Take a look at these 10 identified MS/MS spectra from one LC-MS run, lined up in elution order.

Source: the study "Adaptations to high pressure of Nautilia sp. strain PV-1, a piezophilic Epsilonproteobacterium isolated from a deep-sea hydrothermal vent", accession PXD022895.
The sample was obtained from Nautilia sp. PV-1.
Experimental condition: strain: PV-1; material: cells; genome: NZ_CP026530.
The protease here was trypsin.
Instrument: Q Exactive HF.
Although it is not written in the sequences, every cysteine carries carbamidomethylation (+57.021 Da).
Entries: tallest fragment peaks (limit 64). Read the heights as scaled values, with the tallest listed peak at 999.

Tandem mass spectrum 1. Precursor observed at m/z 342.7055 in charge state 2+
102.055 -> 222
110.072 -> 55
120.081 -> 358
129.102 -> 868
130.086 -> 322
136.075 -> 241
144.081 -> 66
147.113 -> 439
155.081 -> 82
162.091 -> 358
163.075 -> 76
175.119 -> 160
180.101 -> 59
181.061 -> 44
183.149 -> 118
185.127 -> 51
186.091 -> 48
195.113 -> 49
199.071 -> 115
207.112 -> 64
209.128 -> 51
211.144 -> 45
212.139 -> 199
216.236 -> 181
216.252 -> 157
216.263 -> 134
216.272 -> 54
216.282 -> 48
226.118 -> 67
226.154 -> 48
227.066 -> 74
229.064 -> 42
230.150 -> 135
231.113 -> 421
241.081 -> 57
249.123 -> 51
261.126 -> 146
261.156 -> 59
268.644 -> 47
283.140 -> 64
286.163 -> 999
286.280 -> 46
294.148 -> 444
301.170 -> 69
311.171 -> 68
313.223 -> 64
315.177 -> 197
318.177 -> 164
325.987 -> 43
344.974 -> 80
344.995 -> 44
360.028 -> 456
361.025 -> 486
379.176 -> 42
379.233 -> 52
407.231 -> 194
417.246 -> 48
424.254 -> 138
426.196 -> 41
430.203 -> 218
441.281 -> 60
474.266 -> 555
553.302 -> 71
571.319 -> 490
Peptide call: LPGVGNK
How sure: 99%
Theoretical neutral mass: 683.3966 Da
Matched intensity: 40%
Bonds covered: 6 of 6
Ion assignments: [(129.102, "y1-H2O"), (130.086, "y1-NH3"), (147.113, "y1"), (183.149, "a2"), (209.128, "y4 2+"), (211.144, "b2"), (261.156, "y2"), (286.163, "y6 2+"), (311.171, "PGVG internal"), (318.177, "y3"), (417.246, "y4"), (424.254, "b5"), (474.266, "y5"), (571.319, "y6")]

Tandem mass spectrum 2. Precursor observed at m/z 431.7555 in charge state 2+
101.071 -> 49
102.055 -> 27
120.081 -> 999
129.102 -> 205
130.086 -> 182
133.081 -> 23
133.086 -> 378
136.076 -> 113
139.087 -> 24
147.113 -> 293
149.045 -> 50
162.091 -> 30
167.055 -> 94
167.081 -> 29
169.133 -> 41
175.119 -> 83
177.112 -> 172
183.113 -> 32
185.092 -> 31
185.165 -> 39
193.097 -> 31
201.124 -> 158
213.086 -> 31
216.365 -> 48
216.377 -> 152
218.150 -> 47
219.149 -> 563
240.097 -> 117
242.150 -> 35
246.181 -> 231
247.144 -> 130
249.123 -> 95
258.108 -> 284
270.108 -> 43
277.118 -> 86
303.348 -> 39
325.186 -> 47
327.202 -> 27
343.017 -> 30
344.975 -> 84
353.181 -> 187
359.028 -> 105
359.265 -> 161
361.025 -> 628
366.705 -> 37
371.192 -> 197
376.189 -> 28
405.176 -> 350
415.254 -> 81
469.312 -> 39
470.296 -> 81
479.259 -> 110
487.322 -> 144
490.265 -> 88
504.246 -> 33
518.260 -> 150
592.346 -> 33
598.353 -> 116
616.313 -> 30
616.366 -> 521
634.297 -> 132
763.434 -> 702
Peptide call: VFEQIVK
How sure: 99%
Theoretical neutral mass: 861.4960 Da
Matched intensity: 66%
Bonds covered: 6 of 6
Ion assignments: [(101.071, "Imm-Q"), (102.055, "Imm-E"), (120.081, "Imm-F"), (129.102, "y1-H2O"), (130.086, "y1-NH3"), (147.113, "y1"), (219.149, "a2"), (240.097, "EQ-H2O internal"), (242.150, "QI internal"), (246.181, "y2"), (247.144, "b2"), (249.123, "FE-CO internal"), (258.108, "EQ internal"), (277.118, "FE internal"), (353.181, "EQI-H2O internal"), (359.265, "y3"), (371.192, "EQI internal"), (376.189, "b3"), (405.176, "FEQ internal"), (469.312, "y4-H2O"), (470.296, "y4-NH3"), (487.322, "y4"), (504.246, "b4"), (518.260, "FEQI internal"), (598.353, "y5-H2O"), (616.366, "y5"), (763.434, "y6")]

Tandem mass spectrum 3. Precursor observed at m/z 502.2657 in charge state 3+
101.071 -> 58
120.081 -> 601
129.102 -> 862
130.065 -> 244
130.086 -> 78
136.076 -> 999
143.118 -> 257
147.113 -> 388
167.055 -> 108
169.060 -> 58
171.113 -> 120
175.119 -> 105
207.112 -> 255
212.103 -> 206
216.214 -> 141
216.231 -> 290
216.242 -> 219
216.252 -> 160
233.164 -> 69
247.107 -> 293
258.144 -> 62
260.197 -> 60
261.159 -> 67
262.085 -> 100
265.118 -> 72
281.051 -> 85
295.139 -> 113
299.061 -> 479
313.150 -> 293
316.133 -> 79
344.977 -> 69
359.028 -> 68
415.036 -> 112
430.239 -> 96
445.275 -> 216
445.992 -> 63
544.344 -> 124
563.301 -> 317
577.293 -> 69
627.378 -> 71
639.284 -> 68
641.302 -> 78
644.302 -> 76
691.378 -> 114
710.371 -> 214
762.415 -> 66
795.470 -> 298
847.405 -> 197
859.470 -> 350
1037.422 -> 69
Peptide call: VAPNTYPAM(+15.99)VGLQK
How sure: 99%
Theoretical neutral mass: 1503.7756 Da
Matched intensity: 49%
Bonds covered: 7 of 13
Ion assignments: [(101.071, "Imm-Q"), (129.102, "y1-H2O"), (130.086, "y1-NH3"), (136.076, "Imm-Y"), (143.118, "a2"), (147.113, "y1"), (171.113, "b2"), (258.144, "y2-NH3"), (295.139, "PNT-H2O internal"), (313.150, "PNT internal"), (316.133, "PAM(+15.99) internal"), (430.239, "y8 2+"), (445.275, "y4"), (544.344, "y5"), (627.378, "y6-CH4SO"), (644.302, "PNTYPA internal"), (691.378, "y6"), (762.415, "y7"), (795.470, "y8-CH4SO"), (859.470, "y8")]

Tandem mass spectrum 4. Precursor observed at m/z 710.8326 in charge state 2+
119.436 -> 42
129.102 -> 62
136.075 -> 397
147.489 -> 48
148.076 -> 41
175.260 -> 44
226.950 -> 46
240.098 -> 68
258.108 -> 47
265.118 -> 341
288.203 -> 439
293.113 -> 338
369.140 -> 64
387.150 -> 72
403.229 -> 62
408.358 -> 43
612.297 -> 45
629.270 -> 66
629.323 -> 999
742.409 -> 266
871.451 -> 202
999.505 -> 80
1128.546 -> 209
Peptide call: YEEQEIPEDLR
How sure: 99%
Theoretical neutral mass: 1419.6518 Da
Matched intensity: 90%
Bonds covered: 7 of 10
Ion assignments: [(136.075, "Imm-Y"), (240.098, "EQ-H2O internal"), (258.108, "EQ internal"), (265.118, "a2"), (288.203, "y2"), (293.113, "b2"), (369.140, "EEQ-H2O internal"), (387.150, "EEQ internal"), (403.229, "y3"), (612.297, "y5-NH3"), (629.323, "y5"), (742.409, "y6"), (871.451, "y7"), (999.505, "y8"), (1128.546, "y9")]

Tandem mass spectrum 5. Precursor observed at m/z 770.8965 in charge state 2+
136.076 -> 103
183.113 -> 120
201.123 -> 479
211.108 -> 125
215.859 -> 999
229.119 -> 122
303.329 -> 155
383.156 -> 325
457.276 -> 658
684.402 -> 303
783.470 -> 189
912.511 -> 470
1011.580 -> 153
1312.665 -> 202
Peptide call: EVGDEVEVNLPGGVK
How sure: 90%
Theoretical neutral mass: 1539.7781 Da
Matched intensity: 69%
Bonds covered: 6 of 14
Ion assignments: [(201.123, "a2"), (211.108, "b2-H2O"), (229.119, "b2"), (383.156, "b4-H2O"), (457.276, "y5"), (684.402, "y7"), (783.470, "y8"), (912.511, "y9"), (1011.580, "y10"), (1312.665, "y13")]

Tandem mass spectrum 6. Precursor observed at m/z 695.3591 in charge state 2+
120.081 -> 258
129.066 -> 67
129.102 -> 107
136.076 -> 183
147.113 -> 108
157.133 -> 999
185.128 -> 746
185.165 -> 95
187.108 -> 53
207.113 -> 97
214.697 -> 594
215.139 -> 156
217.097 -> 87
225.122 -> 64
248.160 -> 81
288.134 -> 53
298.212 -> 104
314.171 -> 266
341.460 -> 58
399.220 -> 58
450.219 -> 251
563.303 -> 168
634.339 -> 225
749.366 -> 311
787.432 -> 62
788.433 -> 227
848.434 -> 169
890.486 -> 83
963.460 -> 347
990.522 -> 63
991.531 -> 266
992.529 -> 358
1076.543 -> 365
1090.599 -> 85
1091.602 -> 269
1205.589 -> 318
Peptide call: AIELDVDAISDTK
How sure: 99%
Theoretical neutral mass: 1388.7035 Da
Matched intensity: 58%
Bonds covered: 10 of 12
Ion assignments: [(129.102, "y1-H2O"), (147.113, "y1"), (157.133, "a2"), (185.128, "b2"), (248.160, "y2"), (314.171, "b3"), (399.220, "VDAI internal"), (450.219, "y4"), (563.303, "y5"), (634.339, "y6"), (749.366, "y7"), (848.434, "y8"), (963.460, "y9"), (1076.543, "y10"), (1205.589, "y11")]

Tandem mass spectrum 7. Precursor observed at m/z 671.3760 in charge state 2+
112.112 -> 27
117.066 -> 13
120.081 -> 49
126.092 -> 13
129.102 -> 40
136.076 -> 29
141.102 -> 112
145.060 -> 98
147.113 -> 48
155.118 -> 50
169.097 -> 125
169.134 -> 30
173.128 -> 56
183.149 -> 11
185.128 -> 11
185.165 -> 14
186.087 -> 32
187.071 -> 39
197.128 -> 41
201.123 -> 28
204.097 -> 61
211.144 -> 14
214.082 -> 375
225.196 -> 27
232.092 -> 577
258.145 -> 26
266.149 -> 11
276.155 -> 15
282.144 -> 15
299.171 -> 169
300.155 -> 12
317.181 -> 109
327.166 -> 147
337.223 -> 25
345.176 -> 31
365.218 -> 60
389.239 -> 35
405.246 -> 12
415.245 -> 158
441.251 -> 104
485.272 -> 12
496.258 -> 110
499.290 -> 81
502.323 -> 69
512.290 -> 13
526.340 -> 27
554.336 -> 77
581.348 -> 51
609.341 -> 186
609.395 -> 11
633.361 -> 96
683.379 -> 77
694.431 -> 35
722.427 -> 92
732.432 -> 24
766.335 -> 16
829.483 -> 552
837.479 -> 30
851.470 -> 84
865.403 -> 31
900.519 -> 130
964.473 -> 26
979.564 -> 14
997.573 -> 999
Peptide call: SGSLPAPVMLLEK
How sure: 99%
Theoretical neutral mass: 1340.7374 Da
Matched intensity: 83%
Bonds covered: 11 of 12
Ion assignments: [(117.066, "a2"), (129.102, "y1-H2O"), (141.102, "PA-CO internal"), (145.060, "b2"), (147.113, "y1"), (169.097, "PA internal"), (169.134, "PV-CO internal"), (173.128, "SL-CO internal"), (183.149, "LP-CO internal"), (197.128, "PV internal"), (201.123, "SL internal"), (204.097, "a3"), (211.144, "LP internal"), (214.082, "b3-H2O"), (232.092, "b3"), (258.145, "y2-H2O"), (266.149, "PAP internal"), (276.155, "y2"), (317.181, "a4"), (327.166, "b4-H2O"), (345.176, "b4"), (365.218, "PAPV internal"), (389.239, "y3"), (415.245, "y7 2+"), (441.251, "PVML internal"), (496.258, "PAPVM internal"), (499.290, "y9 2+"), (502.323, "y4"), (554.336, "PVMLL internal"), (609.341, "PAPVML internal"), (633.361, "y5"), (683.379, "PVMLLE internal"), (732.432, "y6"), (829.483, "y7"), (900.519, "y8"), (979.564, "y9-H2O"), (997.573, "y9")]

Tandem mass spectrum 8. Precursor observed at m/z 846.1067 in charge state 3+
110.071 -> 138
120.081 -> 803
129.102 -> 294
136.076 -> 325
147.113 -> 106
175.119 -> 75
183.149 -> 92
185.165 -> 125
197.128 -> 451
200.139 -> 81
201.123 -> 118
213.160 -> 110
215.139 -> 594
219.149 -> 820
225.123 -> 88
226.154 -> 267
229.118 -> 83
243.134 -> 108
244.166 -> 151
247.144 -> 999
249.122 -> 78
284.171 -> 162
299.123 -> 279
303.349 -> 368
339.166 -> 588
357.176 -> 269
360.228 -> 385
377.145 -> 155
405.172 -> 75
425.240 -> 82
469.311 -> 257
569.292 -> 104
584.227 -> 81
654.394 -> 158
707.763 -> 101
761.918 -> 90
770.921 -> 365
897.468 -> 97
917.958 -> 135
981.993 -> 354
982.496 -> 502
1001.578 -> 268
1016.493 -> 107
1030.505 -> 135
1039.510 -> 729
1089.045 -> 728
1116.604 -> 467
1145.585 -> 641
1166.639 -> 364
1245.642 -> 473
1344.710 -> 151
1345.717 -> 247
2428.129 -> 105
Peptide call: FVIVDGAMNDLIRPSLYNAYHK
How sure: 90%
Theoretical neutral mass: 2535.2944 Da
Matched intensity: 54%
Bonds covered: 7 of 21
Ion assignments: [(110.071, "Imm-H"), (120.081, "Imm-F"), (129.102, "y1-H2O"), (136.076, "Imm-Y"), (147.113, "y1"), (185.165, "VI-CO internal"), (201.123, "SL internal"), (213.160, "VI internal"), (219.149, "a2"), (229.118, "DL internal"), (247.144, "b2"), (284.171, "y2"), (360.228, "b3"), (917.958, "y15 2+"), (981.993, "y17 2+"), (982.496, "y17 2+ 13C"), (1030.505, "y18-H2O 2+"), (1039.510, "y18 2+"), (1089.045, "y19 2+"), (1145.585, "y20 2+"), (1344.710, "y11-NH3"), (1345.717, "y11-NH3 13C")]

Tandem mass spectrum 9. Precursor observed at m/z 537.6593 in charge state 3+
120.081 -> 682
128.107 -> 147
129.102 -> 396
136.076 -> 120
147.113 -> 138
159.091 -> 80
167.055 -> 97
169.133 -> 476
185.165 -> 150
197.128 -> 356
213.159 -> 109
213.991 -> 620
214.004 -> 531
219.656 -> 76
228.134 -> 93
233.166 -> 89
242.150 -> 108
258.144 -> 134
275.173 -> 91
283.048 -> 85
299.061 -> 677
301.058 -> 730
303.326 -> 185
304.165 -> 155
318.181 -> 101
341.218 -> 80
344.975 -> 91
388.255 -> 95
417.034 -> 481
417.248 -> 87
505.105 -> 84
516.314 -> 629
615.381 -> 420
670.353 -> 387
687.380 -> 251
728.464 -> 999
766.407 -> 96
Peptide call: VGFIVGNPVLVGALQK
How sure: 99%
Theoretical neutral mass: 1609.9556 Da
Matched intensity: 59%
Bonds covered: 9 of 15
Ion assignments: [(120.081, "Imm-F"), (129.102, "a2"), (147.113, "y1"), (169.133, "PV-CO internal"), (185.165, "IV-CO internal"), (197.128, "PV internal"), (213.159, "IV internal"), (228.134, "VGA internal"), (242.150, "LQ internal"), (258.144, "y2-NH3"), (275.173, "y2"), (304.165, "b3"), (318.181, "GFI internal"), (341.218, "LVGA internal"), (388.255, "y3"), (417.248, "b4"), (516.314, "b5"), (615.381, "y6"), (670.353, "b7-NH3"), (687.380, "b7"), (728.464, "y7")]

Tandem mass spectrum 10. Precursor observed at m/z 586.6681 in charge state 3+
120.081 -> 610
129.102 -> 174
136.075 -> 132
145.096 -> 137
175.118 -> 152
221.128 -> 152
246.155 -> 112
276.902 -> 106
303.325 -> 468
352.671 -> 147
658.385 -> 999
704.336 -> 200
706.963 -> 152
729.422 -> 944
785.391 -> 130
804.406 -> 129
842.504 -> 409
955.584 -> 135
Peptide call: FTGVGGQGVLLAGEILAR
How sure: 90%
Theoretical neutral mass: 1756.9836 Da
Matched intensity: 73%
Bonds covered: 7 of 17
Ion assignments: [(120.081, "Imm-F"), (175.118, "y1"), (221.128, "a2"), (246.155, "y2"), (658.385, "y6"), (704.336, "b8"), (729.422, "y7"), (785.391, "b9-H2O"), (842.504, "y8"), (955.584, "y9")]